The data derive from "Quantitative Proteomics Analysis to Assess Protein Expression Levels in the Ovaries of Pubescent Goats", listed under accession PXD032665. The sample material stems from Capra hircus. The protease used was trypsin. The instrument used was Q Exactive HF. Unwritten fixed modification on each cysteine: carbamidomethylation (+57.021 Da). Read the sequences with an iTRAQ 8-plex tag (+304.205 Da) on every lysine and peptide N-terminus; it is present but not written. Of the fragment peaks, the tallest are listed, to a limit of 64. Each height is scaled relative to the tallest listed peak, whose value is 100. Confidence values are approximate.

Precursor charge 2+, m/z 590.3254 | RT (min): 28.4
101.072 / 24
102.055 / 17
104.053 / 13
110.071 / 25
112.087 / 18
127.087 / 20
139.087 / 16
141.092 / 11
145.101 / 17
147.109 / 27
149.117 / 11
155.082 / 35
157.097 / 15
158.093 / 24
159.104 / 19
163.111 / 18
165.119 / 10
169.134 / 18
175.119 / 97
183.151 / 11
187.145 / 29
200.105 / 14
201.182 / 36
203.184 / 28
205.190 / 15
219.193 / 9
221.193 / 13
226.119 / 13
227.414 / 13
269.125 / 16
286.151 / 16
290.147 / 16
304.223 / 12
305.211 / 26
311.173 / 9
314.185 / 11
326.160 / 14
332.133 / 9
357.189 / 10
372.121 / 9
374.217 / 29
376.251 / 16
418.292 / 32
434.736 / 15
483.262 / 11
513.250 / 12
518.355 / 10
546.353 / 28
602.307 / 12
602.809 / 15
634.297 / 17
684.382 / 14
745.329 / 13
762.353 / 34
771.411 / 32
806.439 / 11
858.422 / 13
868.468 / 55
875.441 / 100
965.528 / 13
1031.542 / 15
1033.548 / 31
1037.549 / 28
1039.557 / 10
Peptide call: LQMEAQR (85%); else none of these (15%)
Elemental formula: C42[13C]7H86N15[15N]O15S; Theoretical neutral mass: 1178.6384 Da; Precursor mass error: -1.9 ppm; Explained intensity: 31%; Backbone bonds with an ion: 4 of 6; Source protein: A-kinase anchoring protein 9 (AKAP9, A0A452EPF4); Protein's organism: Capra hircus; Precursor neutral mass: 1178.636 Da; Order not fixed by the main ion series: M3-E4, A5-Q6
Assignments:
- imm(Q), 101.072
- imm(E), 102.055
- imm(M), 104.053
- imm(R-NH3), 112.087
- y1-NH3, 158.093
- y1, 175.119
- y2-NH3, 286.151
- whole tag, 305.211
- y3-NH3, 357.189
- y3, 374.217
- b1, 418.292
- a2, 518.355
- b2, 546.353
- y5, 634.297
- y6-NH3, 745.329
- y6, 762.353
- b4, 806.439